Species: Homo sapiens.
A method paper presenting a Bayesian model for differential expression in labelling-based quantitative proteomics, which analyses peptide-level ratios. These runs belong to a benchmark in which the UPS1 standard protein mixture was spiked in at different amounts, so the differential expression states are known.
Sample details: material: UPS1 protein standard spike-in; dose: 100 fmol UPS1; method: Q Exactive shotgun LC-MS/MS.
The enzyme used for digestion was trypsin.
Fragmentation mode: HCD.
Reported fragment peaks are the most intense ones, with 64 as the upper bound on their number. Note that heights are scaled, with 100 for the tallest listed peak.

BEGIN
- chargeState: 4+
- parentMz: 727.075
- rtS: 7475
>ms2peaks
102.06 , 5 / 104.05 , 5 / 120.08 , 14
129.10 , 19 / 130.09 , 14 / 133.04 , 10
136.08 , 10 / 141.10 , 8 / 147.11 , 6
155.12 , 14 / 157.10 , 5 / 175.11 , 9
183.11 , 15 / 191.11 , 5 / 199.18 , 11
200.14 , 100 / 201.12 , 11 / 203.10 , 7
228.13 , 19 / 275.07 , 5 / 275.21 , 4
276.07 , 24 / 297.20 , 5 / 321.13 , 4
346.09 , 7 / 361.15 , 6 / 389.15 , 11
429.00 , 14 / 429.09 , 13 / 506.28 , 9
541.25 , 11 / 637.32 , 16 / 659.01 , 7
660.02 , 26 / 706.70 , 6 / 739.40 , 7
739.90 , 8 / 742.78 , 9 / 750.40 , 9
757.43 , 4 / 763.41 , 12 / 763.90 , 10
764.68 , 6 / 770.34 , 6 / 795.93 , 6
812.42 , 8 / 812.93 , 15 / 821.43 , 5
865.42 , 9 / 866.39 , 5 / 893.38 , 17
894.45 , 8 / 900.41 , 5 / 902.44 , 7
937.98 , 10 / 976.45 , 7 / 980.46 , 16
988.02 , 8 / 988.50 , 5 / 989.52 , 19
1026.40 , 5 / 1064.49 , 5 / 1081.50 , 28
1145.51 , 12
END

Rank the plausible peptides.
  NIC(+57.02)DISC(+57.02)DKFLDDDITDDIMC(+57.02)AKK, 99%

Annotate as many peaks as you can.
200.14 a2; 1081.50 y9; 276.07 internal C(+57.02)D; 228.13 b2; 129.10 y1-H2O; 893.38 y22+++; 980.46 y8; 637.32 y5; 183.11 internal IS-H2O; 130.09 y1-NH3; 120.08 F immonium; 1145.51 y19++; 541.25 y9++; 389.15 internal IC(+57.02)D; 201.12 internal IS; 133.04 C(cam) immonium; 750.40 y6; 506.28 y4; 865.42 y7; 346.09 internal DDD; 147.11 y1; 361.15 internal ISC(+57.02); 770.34 y13++; 104.05 M immonium; 900.41 y15++; 275.21 y2

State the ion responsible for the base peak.
At m/z 200.14 the ion is a2, which denotes the first 2 residues (NI), charge 1+, minus CO.